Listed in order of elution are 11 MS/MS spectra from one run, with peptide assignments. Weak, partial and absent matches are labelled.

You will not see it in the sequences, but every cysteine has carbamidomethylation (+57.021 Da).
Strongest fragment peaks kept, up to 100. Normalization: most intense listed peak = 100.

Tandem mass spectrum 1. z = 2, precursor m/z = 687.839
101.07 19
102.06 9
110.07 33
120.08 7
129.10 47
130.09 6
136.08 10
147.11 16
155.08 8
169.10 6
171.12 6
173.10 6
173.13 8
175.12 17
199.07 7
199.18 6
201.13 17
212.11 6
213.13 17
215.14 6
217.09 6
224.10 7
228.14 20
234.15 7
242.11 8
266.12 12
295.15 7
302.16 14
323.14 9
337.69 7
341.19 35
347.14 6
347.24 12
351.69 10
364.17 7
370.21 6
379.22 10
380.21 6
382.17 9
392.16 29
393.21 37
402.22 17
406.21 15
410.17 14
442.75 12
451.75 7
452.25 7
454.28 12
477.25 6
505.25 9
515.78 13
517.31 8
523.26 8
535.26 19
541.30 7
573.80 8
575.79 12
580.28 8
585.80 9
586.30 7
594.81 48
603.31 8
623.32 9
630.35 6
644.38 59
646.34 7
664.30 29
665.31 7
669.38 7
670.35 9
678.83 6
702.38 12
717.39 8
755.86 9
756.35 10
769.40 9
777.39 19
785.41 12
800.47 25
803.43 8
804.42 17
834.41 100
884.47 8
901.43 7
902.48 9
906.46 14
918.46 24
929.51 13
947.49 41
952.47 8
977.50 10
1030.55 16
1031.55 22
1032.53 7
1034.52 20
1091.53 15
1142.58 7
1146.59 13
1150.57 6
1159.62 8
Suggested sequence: EGPGSLGLEESGSR, 0.99
Backbone bonds with an ion: 11 of 13
Peak assignments: 102.06 (a_1+), 175.12 (y_1+), 212.11 (internal-GPG), 266.12 (b_3-H2O+), 323.14 (b_4-H2O+), 406.21 (y_4+), 410.17 (b_5-H2O+), 523.26 (b_6-H2O+), 535.26 (y_5+), 580.28 (b_7-H2O+), 585.80 (y_12-H2O++), 586.30 (y_12-NH3++), 594.81 (y_12++), 623.32 (y_13++), 664.30 (y_6+), 678.83 (parent-H2O++), 777.39 (y_7+), 834.41 (y_8+), 947.49 (y_9+), 1034.52 (y_10+), 1091.53 (y_11+)

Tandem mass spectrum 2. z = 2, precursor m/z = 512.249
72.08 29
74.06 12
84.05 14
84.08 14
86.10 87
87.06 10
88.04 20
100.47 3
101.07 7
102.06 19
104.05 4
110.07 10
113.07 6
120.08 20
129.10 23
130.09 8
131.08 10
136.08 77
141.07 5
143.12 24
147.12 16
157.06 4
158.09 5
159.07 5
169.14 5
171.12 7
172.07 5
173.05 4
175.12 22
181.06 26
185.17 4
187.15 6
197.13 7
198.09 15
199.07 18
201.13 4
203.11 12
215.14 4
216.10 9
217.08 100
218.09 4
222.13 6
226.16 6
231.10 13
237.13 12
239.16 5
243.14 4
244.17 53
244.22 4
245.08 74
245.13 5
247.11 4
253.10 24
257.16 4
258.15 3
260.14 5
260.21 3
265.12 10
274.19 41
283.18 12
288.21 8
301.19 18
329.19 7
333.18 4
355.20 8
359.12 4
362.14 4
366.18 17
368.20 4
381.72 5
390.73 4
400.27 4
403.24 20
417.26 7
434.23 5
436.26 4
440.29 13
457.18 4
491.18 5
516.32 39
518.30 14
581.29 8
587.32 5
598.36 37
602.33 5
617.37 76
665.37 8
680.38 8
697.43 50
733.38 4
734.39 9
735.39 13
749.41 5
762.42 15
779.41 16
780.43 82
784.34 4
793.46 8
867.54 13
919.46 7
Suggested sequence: DENFTELR, 0.55
Peak assignments: 74.06 (imm T), 84.05 (imm E-H2O), 86.10 (imm L/I), 87.06 (imm N), 88.04 (a_1+), 102.06 (imm E), 120.08 (imm F), 158.09 (y_1-NH3+), 175.12 (y_1+), 217.08 (a_2+), 245.08 (b_2+), 288.21 (y_2+), 333.18 (y_5++), 359.12 (b_3+), 417.26 (y_3+), 518.30 (y_4+), 665.37 (y_5+), 779.41 (y_6+)

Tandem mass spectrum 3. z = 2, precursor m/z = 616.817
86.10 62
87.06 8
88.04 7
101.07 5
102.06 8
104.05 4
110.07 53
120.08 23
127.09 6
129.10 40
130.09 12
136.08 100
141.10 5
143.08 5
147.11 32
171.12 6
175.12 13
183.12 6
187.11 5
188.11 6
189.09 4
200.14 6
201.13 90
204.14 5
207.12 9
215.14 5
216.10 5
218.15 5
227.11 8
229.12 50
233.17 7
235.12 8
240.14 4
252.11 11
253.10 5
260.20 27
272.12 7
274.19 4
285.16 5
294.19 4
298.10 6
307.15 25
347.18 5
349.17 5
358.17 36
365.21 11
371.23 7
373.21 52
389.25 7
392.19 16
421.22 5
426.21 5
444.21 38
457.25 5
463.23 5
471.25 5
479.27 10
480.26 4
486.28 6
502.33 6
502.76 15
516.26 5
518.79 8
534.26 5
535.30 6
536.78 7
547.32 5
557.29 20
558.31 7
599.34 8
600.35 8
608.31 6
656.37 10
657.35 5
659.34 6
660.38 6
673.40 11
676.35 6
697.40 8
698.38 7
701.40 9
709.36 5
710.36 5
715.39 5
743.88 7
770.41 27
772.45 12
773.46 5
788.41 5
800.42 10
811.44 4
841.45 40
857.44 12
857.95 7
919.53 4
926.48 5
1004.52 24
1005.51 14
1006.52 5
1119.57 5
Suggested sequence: DLYANVIHCK, 0.99
Backbone bonds with an ion: 8 of 9
Peak assignments: 86.10 (imm L/I), 87.06 (imm N), 88.04 (a_1+), 110.07 (imm H), 129.10 (y_1-H2O+), 130.09 (y_1-NH3+), 136.08 (imm Y), 147.11 (y_1+), 201.13 (a_2+), 229.12 (b_2+), 285.16 (internal-ANV), 298.10 (internal-HC), 307.15 (y_2+), 392.19 (b_3+), 444.21 (y_3+), 463.23 (b_4+), 502.76 (y_8++), 557.29 (y_4+), 656.37 (y_5+), 770.41 (y_6+), 841.45 (y_7+), 926.48 (b_8+), 1004.52 (y_8+)

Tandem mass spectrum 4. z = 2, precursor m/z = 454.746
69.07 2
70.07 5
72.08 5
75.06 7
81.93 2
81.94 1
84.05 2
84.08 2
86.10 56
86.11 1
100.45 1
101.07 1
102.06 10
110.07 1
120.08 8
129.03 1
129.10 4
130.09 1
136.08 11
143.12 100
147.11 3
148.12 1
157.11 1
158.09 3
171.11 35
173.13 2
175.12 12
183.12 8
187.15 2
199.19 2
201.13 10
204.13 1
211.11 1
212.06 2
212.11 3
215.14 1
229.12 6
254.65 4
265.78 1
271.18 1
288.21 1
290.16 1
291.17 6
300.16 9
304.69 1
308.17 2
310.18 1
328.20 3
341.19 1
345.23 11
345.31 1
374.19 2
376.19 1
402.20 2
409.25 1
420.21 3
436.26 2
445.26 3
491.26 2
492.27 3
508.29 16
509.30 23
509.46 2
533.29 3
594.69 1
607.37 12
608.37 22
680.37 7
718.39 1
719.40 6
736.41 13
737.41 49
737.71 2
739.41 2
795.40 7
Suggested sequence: IDFLESGK, 0.95
Backbone bonds with an ion: 7 of 7
Peak assignments: 84.05 (imm E-H2O), 84.08 (imm K-NH3), 86.10 (imm L/I), 102.06 (imm E), 120.08 (imm F), 129.10 (y_1-H2O+), 130.09 (y_1-NH3+), 147.11 (y_1+), 201.13 (a_2+), 204.13 (y_2+), 211.11 (b_2-H2O+), 229.12 (b_2+), 291.17 (y_3+), 376.19 (b_3+), 402.20 (y_4-H2O+), 420.21 (y_4+), 533.29 (y_5+), 680.37 (y_6+), 795.40 (y_7+)

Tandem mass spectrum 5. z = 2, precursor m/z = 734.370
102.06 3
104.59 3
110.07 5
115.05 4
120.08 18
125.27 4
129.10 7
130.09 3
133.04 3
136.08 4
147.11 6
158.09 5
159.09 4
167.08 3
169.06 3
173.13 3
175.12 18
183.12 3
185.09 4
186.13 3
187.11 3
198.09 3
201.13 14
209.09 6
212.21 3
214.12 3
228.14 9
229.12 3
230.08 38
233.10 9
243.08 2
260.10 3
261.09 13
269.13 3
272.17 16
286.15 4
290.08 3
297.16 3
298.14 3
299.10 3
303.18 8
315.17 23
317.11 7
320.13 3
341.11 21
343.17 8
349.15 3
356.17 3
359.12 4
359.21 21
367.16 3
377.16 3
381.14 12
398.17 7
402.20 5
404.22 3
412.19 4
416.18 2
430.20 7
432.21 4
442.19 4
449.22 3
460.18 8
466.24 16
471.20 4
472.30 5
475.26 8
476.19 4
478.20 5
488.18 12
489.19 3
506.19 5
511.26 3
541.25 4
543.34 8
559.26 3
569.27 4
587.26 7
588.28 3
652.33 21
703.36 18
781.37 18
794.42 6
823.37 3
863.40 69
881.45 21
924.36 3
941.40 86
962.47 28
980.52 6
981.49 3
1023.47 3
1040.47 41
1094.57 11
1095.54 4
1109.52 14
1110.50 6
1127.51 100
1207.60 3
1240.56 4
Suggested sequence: EMINVSGYVAQEK, 0.90
Backbone bonds with an ion: 8 of 12
Peak assignments: 102.06 (a_1+), 129.10 (y_1-H2O+), 130.09 (y_1-NH3+), 136.08 (imm Y), 147.11 (y_1+), 233.10 (a_2+), 243.08 (b_2-H2O+), 261.09 (b_2+), 356.17 (b_3-H2O+), 404.22 (y_3+), 471.20 (b_4-NH3+), 475.26 (y_4+), 794.42 (y_7+), 881.45 (y_8+), 980.52 (y_9+), 1094.57 (y_10+)

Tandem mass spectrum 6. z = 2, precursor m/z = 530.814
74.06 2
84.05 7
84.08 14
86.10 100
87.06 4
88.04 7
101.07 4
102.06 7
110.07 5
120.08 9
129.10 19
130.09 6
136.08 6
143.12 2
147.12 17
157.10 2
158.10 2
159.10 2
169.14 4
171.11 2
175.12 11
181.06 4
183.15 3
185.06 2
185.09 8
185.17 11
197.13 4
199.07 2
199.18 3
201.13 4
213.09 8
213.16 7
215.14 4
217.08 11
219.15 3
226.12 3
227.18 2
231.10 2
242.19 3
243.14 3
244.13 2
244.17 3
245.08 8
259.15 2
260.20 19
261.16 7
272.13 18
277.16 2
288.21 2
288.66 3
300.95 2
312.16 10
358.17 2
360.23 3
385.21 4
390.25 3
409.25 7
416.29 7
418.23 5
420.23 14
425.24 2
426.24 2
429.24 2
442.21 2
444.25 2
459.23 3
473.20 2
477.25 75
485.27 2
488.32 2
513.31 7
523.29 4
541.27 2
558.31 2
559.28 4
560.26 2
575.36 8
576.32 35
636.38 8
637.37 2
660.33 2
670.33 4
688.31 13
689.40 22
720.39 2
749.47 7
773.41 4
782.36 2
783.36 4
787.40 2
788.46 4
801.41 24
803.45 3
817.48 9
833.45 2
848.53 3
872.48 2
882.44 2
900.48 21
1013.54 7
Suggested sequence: DPVILYVNK, 0.95
Backbone bonds with an ion: 7 of 8
Peak assignments: 84.08 (imm K-NH3), 86.10 (imm L/I), 87.06 (imm N), 88.04 (a_1+), 129.10 (y_1-H2O+), 130.09 (y_1-NH3+), 136.08 (imm Y), 147.12 (y_1+), 185.09 (a_2+), 213.09 (b_2+), 261.16 (y_2+), 312.16 (b_3+), 360.23 (y_3+), 390.25 (internal-ILY), 425.24 (b_4+), 523.29 (y_4+), 636.38 (y_5+), 749.47 (y_6+), 848.53 (y_7+)

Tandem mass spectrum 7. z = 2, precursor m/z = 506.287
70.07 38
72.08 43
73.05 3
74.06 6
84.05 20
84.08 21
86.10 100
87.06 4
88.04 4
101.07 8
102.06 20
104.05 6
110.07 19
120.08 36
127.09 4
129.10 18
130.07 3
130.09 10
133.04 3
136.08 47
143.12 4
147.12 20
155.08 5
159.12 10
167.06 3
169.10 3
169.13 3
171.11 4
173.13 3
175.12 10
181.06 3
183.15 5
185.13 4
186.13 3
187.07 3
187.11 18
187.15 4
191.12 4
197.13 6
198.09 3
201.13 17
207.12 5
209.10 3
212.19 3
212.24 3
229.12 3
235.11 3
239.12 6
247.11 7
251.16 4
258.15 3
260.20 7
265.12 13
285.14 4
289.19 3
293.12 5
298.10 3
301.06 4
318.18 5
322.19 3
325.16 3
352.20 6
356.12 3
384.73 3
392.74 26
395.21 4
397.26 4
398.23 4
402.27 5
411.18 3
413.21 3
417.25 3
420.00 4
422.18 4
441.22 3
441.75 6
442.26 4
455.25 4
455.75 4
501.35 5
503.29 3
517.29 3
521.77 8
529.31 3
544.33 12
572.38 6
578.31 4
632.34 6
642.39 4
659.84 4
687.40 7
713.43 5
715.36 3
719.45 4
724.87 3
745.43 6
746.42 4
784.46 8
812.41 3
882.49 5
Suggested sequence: EYFAVLAAK, 0.90
Backbone bonds with an ion: 6 of 8
Peak assignments: 72.08 (imm V), 84.05 (imm E-H2O), 84.08 (imm K-NH3), 86.10 (imm L/I), 102.06 (a_1+), 120.08 (imm F), 129.10 (y_1-H2O+), 130.09 (y_1-NH3+), 136.08 (imm Y), 143.12 (internal-AV-CO), 147.12 (y_1+), 171.11 (internal-AV), 185.13 (internal-LA), 201.13 (y_2-NH3+), 265.12 (a_2+), 289.19 (y_3+), 293.12 (b_2+), 318.18 (internal-FAV), 402.27 (y_4+), 422.18 (b_3-H2O+), 501.35 (y_5+), 572.38 (y_6+), 719.45 (y_7+)

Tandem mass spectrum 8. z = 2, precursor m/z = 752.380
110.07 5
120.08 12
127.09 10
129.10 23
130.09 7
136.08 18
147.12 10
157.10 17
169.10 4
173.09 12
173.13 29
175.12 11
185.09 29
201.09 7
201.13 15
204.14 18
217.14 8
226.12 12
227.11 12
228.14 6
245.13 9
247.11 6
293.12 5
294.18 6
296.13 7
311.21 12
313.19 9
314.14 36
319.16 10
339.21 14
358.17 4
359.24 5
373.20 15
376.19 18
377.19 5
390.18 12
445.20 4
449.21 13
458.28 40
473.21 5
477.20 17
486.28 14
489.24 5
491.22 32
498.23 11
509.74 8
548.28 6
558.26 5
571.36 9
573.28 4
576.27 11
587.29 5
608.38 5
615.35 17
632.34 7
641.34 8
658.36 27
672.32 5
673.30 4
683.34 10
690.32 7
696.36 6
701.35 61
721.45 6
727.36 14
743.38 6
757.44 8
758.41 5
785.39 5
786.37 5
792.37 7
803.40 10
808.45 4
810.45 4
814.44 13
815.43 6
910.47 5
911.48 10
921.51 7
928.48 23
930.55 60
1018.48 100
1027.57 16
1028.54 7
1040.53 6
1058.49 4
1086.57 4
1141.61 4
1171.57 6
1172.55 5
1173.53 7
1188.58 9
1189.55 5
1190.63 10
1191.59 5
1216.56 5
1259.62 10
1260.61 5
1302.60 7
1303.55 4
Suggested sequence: FPAGIPECGTDALR, 0.99
Backbone bonds with an ion: 9 of 13
Peak assignments: 120.08 (imm F), 175.12 (y_1+), 217.14 (a_2+), 245.13 (b_2+), 359.24 (y_3+), 373.20 (b_4+), 458.28 (a_5+), 486.28 (b_5+), 509.74 (y_9++), 632.34 (y_6+), 743.38 (parent-H2O++), 792.37 (y_7+), 1018.48 (y_9+), 1171.57 (y_11-NH3+), 1188.58 (y_11+), 1216.56 (b_12+), 1259.62 (y_12+)

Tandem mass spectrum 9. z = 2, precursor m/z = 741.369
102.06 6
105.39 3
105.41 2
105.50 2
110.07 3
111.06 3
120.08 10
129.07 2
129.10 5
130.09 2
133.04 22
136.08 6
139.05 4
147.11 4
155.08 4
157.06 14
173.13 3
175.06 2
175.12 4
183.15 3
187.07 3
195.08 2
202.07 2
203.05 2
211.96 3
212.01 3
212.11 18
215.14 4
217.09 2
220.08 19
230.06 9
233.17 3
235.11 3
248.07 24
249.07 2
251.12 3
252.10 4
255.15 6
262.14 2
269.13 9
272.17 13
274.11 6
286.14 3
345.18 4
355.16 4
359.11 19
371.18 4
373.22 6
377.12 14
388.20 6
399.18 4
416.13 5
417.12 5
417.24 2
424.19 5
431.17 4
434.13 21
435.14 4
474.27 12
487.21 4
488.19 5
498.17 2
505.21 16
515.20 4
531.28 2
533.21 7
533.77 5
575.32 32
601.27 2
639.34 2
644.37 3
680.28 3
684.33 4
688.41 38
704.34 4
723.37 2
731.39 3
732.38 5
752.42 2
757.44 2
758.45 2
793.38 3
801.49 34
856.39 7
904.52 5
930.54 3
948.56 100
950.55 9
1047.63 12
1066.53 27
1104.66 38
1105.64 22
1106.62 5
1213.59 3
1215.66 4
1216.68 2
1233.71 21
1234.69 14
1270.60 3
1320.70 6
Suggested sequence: NPGFPIGCYITDK, 0.90
Backbone bonds with an ion: 8 of 12
Peak assignments: 120.08 (imm F), 129.10 (y_1-H2O+), 130.09 (y_1-NH3+), 133.04 (imm C(cam)), 136.08 (imm Y), 147.11 (y_1+), 195.08 (b_2-NH3+), 212.11 (b_2+), 251.12 (b_3-H2O+), 252.10 (b_3-NH3+), 262.14 (y_2+), 269.13 (b_3+), 345.18 (y_3-H2O+), 399.18 (b_4-NH3+), 533.77 (y_9++), 639.34 (y_5+), 684.33 (y_12++), 856.39 (y_7+), 1066.53 (y_9+), 1213.59 (y_10+), 1270.60 (y_11+)

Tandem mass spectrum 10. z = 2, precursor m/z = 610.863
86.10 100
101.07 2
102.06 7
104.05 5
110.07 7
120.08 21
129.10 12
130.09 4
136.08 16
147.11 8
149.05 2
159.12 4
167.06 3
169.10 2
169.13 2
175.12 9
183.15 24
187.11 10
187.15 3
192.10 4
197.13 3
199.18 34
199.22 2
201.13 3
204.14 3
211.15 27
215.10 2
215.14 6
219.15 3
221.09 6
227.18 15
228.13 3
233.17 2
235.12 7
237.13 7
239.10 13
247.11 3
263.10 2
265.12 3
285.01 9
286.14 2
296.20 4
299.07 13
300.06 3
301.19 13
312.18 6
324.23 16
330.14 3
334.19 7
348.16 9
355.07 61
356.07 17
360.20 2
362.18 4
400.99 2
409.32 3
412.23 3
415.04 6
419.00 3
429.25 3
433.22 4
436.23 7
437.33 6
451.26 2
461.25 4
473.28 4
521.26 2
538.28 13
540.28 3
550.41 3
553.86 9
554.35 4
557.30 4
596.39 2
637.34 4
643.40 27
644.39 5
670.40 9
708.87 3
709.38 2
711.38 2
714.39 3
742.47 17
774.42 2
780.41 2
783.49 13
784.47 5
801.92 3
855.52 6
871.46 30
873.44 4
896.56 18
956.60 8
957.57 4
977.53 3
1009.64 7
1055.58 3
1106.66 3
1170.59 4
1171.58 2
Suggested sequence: YTTLVGLLNAR, 0.75
Peak assignments: 86.10 (imm L/I), 136.08 (imm Y), 175.12 (y_1+), 237.13 (a_2+), 247.11 (b_2-H2O+), 265.12 (b_2+), 348.16 (b_3-H2O+), 360.20 (y_3+), 461.25 (b_4-H2O+), 473.28 (y_4+), 643.40 (y_6+), 742.47 (y_7+), 956.60 (y_9+)

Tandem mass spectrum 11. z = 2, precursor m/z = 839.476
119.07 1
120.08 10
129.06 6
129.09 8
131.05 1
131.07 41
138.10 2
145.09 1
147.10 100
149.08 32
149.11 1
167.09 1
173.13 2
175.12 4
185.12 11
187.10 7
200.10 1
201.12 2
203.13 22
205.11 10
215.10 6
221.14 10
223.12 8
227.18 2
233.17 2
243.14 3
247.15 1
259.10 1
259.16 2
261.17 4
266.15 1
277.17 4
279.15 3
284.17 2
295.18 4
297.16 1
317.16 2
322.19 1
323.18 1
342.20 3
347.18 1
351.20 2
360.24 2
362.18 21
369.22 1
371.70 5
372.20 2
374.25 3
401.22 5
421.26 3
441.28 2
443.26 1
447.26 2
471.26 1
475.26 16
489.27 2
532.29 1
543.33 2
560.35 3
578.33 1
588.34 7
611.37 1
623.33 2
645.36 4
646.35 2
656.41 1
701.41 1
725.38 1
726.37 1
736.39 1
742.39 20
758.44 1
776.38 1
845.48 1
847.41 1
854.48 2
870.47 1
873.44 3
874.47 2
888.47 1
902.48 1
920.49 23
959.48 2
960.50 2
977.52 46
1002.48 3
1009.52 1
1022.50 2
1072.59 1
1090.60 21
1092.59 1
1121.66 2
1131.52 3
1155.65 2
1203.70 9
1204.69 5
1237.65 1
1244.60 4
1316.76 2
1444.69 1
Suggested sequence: DVFLLLGPSISDVFR, 0.99
Backbone bonds with an ion: 10 of 14
Peak assignments: 120.08 (imm F), 175.12 (y_1+), 215.10 (b_2+), 322.19 (y_2+), 362.18 (b_3+), 374.25 (internal-FLL), 421.26 (y_3+), 475.26 (b_4+), 489.27 (y_9++), 560.35 (a_5+), 588.34 (b_5+), 623.33 (y_5+), 758.44 (b_7+), 902.48 (y_8-H2O+), 920.49 (y_8+), 960.50 (y_9-NH3+), 977.52 (y_9+), 1072.59 (y_10-H2O+), 1090.60 (y_10+), 1203.70 (y_11+), 1316.76 (y_12+)

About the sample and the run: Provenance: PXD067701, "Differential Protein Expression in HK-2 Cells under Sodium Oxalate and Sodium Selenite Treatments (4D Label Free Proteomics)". organism=Homo sapiens. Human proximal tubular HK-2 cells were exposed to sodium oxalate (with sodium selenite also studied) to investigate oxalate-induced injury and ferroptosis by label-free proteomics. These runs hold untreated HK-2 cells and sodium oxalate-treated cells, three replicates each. The sample: strain: HK-2; material: cells; treatment: sodium oxalate. The digestion used trypsin. Instrument: Q Exactive; fragmentation: HCD.